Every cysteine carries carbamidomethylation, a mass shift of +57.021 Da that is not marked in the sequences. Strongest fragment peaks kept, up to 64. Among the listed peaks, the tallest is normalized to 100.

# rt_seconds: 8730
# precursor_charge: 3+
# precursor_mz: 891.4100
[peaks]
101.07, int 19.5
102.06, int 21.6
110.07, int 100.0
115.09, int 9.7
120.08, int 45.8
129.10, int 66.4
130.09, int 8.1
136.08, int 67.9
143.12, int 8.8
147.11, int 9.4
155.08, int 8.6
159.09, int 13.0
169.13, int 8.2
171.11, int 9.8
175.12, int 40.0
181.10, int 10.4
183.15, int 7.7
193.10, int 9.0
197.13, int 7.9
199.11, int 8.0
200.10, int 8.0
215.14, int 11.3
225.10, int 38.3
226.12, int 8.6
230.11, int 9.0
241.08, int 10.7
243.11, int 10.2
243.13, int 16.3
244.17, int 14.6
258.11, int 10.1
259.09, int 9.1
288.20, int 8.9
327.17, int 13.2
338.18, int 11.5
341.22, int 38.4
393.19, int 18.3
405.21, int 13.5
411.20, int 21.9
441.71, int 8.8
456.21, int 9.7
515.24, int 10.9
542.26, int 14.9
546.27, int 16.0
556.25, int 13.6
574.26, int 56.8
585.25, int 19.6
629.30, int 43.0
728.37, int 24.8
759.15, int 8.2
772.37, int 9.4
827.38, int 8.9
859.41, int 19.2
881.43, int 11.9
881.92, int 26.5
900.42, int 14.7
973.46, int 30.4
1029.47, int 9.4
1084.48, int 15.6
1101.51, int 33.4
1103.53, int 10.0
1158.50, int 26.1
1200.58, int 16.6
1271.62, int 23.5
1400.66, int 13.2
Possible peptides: {"HSSVYPTQEELEAVQNMVSHTER isolated at M+1": "90%"}
Modifications: none
Matched intensity: 71%
Protein match: Interleukin enhancer-binding factor 3 (ILF3, Q12906)
Precursor neutral mass: 2671.208 Da (M+1 peak)
Labelled peaks: 110.07 = immonium H; 136.08 = immonium Y; 574.26 = b5; 629.30 = y5; 175.12 = y1; 225.10 = b2; 1101.51 = y9; 973.46 = y8; 1158.50 = b10; 728.37 = y6; 1271.62 = y11; 411.20 = b4; 102.06 = immonium E; 585.25 = int. PTQEE; 101.07 = immonium Q; 859.41 = y7; 393.19 = b4-H2O; 1200.58 = y10; 243.13 = int. EL; 546.27 = a5; 1084.48 = y9-NH3; 542.26 = y4; 900.42 = b8; 556.25 = b5-H2O; 405.21 = y3; 327.17 = int. PTQ; 215.14 = int. EL-CO; 515.24 = b9++; 241.08 = int. EE-H2O; 181.10 = int. PT-H2O; 243.11 = int. QN; 258.11 = int. QE; 171.11 = int. AV; 456.21 = int. PTQE; 1029.47 = b9; 772.37 = b7; 259.09 = int. EE; 230.11 = int. TQ; 143.12 = int. AV-CO; 441.71 = b8-H2O++; 199.11 = int. PT

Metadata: Source species: Homo sapiens. Conditions of this sample: material: peripheral blood mononuclear cells; treatment: inflammatory stimulation plus dexamethasone; extract: nuclear proteins; method: Q Exactive LC-MS/MS. Protein digestion was performed with trypsin. Fragmented by HCD.